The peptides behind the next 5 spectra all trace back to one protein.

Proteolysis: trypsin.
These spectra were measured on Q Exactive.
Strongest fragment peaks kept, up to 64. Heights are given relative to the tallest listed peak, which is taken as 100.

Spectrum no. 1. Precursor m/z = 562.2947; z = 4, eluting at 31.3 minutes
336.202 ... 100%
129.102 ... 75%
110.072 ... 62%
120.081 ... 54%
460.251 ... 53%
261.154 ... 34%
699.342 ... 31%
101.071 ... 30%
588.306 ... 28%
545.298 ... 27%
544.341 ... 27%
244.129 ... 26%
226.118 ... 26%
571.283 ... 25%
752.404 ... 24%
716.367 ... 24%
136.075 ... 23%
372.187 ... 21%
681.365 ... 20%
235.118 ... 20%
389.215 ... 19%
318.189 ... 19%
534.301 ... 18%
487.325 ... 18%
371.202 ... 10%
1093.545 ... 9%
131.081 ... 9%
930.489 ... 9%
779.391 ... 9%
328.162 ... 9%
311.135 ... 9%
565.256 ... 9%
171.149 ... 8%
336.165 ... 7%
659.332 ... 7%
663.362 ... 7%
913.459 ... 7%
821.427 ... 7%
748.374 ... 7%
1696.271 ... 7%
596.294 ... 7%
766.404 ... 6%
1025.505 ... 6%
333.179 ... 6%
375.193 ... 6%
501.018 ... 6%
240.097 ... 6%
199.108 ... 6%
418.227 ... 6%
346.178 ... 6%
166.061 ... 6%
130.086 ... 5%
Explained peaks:
261.154: y2
131.081: y2^2+
389.215: y3
460.251: y4
588.306: y5
716.367: y6
930.489: y8
1093.545: y9
336.202: b3
534.301: b5
681.365: b6
752.404: b7
1025.505: b10
129.102: y1-H2O
130.086: y1-NH3
244.129: y2-NH3
371.202: y3-H2O
372.187: y3-NH3
571.283: y5-NH3
699.342: y6-NH3
913.459: y8-NH3
318.189: b3-H2O
663.362: b6-H2O
821.427: b8-H2O
171.149: a2
199.108: int(PT)
235.118: int(HP)
328.162: int(QQA)
336.165: int(HPT)
101.071: Q immonium
110.072: H immonium
120.081: F immonium
136.075: Y immonium
Peptide candidates:
1. VVHPTFASADKYTLQQAQNK | 99%

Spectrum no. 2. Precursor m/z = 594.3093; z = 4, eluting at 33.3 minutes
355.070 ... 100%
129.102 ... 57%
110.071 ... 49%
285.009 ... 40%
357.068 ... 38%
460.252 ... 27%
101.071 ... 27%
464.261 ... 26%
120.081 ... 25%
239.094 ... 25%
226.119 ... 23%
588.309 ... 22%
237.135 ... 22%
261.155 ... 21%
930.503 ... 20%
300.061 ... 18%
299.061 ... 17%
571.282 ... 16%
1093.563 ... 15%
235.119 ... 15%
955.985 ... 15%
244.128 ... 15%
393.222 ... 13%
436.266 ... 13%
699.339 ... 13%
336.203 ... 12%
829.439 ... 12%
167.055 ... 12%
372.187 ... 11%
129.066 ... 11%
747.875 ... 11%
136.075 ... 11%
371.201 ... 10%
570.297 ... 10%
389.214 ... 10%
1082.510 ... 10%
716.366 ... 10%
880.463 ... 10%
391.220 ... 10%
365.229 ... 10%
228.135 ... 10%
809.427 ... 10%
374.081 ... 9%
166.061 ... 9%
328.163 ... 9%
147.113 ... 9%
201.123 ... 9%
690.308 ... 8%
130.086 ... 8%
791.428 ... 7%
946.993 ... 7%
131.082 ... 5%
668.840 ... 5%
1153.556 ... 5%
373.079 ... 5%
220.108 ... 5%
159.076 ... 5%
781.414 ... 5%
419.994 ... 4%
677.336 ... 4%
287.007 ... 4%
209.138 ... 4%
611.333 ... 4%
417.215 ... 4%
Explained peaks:
147.113: y1
261.155: y2
131.082: y2^2+
389.214: y3
460.252: y4
588.309: y5
716.366: y6
829.439: y7
930.503: y8
1093.563: y9
611.333: y10^2+
668.840: y11^2+
747.875: y13^2+
955.985: y17^2+
129.066: b2
228.135: b3
464.261: b5
809.427: b8
880.463: b9
1153.556: b12
129.102: y1-H2O
130.086: y1-NH3
244.128: y2-NH3
371.201: y3-H2O
372.187: y3-NH3
571.282: y5-NH3
699.339: y6-NH3
946.993: y17-H2O^2+
791.428: b8-H2O
101.071: a2
436.266: a5
159.076: int(AS)
209.138: int(VH-CO)
235.119: int(HP)
237.135: int(VH)
328.163: int(QQA)
336.203: int(VVH)
393.222: int(GVVH)
417.215: int(PTFA)
110.071: H immonium
120.081: F immonium
136.075: Y immonium
Peptide candidates:
1. AGVVHPTFASADKYTLQQAQNK | 99%

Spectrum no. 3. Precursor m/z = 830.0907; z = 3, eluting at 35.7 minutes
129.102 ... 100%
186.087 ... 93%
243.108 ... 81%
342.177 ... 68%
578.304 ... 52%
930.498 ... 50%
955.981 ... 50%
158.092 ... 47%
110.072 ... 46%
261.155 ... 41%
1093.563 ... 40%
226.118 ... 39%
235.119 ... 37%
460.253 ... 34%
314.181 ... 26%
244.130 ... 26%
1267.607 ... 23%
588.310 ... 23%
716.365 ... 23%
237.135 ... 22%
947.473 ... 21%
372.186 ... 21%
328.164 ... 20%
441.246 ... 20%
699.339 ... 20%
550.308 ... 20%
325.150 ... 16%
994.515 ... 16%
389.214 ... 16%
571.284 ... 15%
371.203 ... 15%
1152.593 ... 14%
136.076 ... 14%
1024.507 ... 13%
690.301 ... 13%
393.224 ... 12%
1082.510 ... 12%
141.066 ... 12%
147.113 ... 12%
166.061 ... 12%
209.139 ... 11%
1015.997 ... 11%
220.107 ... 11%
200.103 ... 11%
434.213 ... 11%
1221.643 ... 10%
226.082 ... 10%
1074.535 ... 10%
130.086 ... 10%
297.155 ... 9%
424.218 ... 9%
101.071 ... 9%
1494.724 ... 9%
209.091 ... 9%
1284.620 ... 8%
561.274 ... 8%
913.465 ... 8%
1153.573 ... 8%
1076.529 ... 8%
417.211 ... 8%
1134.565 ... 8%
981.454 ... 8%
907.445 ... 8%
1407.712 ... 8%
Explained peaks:
147.113: y1
261.155: y2
389.214: y3
460.253: y4
588.310: y5
716.365: y6
930.498: y8
1093.563: y9
1221.643: y10
1407.712: y12
907.445: y16^2+
955.981: y17^2+
1024.507: y18^2+
186.087: b2
243.108: b3
342.177: b4
441.246: b5
578.304: b6
994.515: b10
1267.607: b13
129.102: y1-H2O
130.086: y1-NH3
244.130: y2-NH3
371.203: y3-H2O
372.186: y3-NH3
571.284: y5-NH3
699.339: y6-NH3
913.465: y8-NH3
1076.529: y9-NH3
947.473: y17-NH3^2+
1015.997: y18-NH3^2+
226.082: b3-NH3
325.150: b4-NH3
424.218: b5-NH3
561.274: b6-NH3
1134.565: b12-H2O
158.092: a2
314.181: a4
550.308: a6
200.103: int(QA)
209.139: int(VH-CO)
235.119: int(HP)
237.135: int(VH)
328.164: int(QQA)
393.224: int(GVVH)
417.211: int(PTFA)
101.071: Q immonium
110.072: H immonium
136.076: Y immonium
Peptide candidates:
1. NAGVVHPTFASADKYTLQQAQNK | 99%

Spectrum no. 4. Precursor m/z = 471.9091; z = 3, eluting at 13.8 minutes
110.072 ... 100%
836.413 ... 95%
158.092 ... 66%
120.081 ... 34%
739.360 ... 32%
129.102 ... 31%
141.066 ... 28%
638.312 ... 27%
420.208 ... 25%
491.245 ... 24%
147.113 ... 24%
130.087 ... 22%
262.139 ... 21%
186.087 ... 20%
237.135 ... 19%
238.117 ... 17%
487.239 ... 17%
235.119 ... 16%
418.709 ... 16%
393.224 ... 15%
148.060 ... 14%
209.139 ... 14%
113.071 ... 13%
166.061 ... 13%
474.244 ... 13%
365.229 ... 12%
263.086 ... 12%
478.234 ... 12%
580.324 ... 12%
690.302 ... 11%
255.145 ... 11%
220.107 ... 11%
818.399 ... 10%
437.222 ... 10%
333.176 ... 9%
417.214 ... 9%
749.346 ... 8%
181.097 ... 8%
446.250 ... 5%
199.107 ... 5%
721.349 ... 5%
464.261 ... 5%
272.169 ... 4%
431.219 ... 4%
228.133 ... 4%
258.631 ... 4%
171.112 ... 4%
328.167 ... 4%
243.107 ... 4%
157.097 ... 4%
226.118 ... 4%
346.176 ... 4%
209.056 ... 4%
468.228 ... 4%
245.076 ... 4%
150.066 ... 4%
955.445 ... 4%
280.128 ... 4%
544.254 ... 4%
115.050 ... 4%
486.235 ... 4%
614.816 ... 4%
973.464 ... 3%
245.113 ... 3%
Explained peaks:
147.113: y1
262.139: y2
333.176: y3
420.208: y4
491.245: y5
638.312: y6
739.360: y7
836.413: y8
418.709: y8^2+
973.464: y9
487.239: y9^2+
614.816: y12^2+
186.087: b2
243.107: b3
129.102: y1-H2O
130.087: y1-NH3
245.113: y2-NH3
721.349: y7-H2O
818.399: y8-H2O
478.234: y9-H2O^2+
158.092: a2
157.097: int(GV)
171.112: int(PT-CO)
181.097: int(PT-H2O)
199.107: int(PT)
209.139: int(VH-CO)
228.133: int(AGV)
235.119: int(HP)
237.135: int(VH)
328.167: int(PTF-H2O)
346.176: int(PTF)
393.224: int(GVVH)
417.214: int(PTFA)
110.072: H immonium
120.081: F immonium
Peptide candidates:
1. NAGVVHPTFASADK | 99%

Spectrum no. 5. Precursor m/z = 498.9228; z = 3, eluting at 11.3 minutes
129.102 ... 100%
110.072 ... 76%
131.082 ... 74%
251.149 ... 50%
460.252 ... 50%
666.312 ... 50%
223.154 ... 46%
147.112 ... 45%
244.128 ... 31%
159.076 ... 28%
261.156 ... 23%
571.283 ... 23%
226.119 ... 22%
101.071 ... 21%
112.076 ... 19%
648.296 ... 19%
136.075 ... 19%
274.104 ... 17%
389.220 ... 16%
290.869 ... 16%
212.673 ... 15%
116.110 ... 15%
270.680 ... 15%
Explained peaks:
147.112: y1
261.156: y2
131.082: y2^2+
389.220: y3
460.252: y4
159.076: b2
274.104: b3
666.312: b6
129.102: y1-H2O
244.128: y2-NH3
571.283: y5-NH3
648.296: b6-H2O
101.071: Q immonium
136.075: Y immonium
Peptide candidates:
1. SADKYTLQQAQNK | 99%

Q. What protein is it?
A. Class I hydrophobin B (rodB, E9QT94, Aspergillus fumigatus).

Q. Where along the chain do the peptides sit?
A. NAGVVHPTFASADK (19-32), NAGVVHPTFASADKYTLQQAQNK (19-41), AGVVHPTFASADKYTLQQAQNK (20-41), VVHPTFASADKYTLQQAQNK (22-41), SADKYTLQQAQNK (29-41).

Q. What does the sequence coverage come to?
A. They cover 16% of the protein, 23 of its 140 residues.